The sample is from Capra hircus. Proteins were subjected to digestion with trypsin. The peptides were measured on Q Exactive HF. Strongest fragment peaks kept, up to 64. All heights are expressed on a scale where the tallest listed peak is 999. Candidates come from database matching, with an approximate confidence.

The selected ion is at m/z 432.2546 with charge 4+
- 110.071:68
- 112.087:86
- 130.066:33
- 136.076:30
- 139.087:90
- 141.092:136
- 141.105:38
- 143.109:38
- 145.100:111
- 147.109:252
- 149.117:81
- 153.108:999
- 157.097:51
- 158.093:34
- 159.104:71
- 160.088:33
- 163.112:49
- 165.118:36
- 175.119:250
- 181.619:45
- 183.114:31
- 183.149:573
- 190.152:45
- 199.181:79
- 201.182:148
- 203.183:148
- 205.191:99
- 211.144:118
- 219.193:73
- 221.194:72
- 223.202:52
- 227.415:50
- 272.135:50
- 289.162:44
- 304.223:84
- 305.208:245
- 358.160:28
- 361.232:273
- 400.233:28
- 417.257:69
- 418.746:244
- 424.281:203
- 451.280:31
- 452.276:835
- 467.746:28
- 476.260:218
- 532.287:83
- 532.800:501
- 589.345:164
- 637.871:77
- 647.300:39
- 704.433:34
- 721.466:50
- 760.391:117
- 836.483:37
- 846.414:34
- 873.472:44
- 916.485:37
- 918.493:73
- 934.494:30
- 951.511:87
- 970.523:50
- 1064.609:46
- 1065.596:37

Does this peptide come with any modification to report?
Reportable modification: yes; an iTRAQ 8-plex tag on the N-terminus and an iTRAQ 8-plex tag on K7.

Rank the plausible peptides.
[+304.2054]-FPIIDDK[+304.2054]NR (0.99)

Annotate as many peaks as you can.
452.28: b1, 183.15: int(PI-CO), 532.80: y6 2+, 361.23: y3 2+, 175.12: y1, 418.75: y4 2+, 476.26: y5 2+, 424.28: a1, 589.35: y7 2+, 211.14: int(PI), 951.51: y5, 112.09: immonium R-NH3, 637.87: y8 2+, 272.14: y2-NH3, 721.47: y3, 1064.61: y6, 289.16: y2, 836.48: y4, 158.09: y1-NH3, 704.43: y3-NH3, 934.49: y5-NH3, 467.75: y5-NH3 2+

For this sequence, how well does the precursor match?
The calculated m/z comes out at 432.2581, for an error of -8.2 ppm.

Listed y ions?
y1, y2, y3, y4, y5, y6, y7 and y8.

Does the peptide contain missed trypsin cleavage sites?
Missed sites: 1, after K7.

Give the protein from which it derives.
Thioredoxin domain-containing protein (A0A8C2R650), residues 225 to 233 (shared; other genes: 4).